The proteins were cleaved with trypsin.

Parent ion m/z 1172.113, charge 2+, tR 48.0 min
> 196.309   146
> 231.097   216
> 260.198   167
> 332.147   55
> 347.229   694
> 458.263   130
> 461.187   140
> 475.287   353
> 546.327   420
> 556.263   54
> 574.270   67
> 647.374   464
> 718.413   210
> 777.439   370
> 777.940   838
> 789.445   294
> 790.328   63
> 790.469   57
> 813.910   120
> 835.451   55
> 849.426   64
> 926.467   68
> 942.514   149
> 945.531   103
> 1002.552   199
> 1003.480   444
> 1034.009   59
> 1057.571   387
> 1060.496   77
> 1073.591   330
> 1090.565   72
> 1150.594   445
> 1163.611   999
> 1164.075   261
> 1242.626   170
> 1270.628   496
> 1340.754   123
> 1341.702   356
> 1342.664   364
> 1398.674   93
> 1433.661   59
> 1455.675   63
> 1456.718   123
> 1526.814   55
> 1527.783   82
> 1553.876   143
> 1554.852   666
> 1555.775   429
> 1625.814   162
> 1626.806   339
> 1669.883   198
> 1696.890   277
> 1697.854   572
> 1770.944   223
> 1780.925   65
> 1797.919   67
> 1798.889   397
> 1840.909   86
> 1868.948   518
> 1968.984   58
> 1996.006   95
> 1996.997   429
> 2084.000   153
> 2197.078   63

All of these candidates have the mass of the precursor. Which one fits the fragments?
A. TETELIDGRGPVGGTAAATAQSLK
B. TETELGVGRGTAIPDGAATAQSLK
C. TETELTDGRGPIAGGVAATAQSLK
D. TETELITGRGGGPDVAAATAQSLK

Candidate C. The number of matched b and y ions is 17 for A, 17 for B, 27 for C and 17 for D.

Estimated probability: 99%
Ions assigned:
- 231.097: b2
- 260.198: y2
- 332.147: b3
- 347.229: y3
- 458.263: y4-NH3
- 461.187: b4
- 475.287: y4
- 546.327: y5
- 556.263: b5-H2O
- 574.270: b5
- 647.374: y6
- 718.413: y7
- 777.439: y17++
- 789.445: y8
- 926.467: b20-NH3++
- 945.531: y10
- 1002.552: y11
- 1003.480: b9
- 1034.009: b22-NH3++
- 1060.496: b10
- 1073.591: y12
- 1090.565: b23-NH3++
- 1163.611: precursor-NH3++
- 1242.626: a12
- 1270.628: b12
- 1340.754: y15
- 1398.674: b14
- 1553.876: y17
- 1625.814: b17
- 1797.919: b19
- 1868.948: b20
- 1996.997: b21
- 2084.000: b22
- 2197.078: b23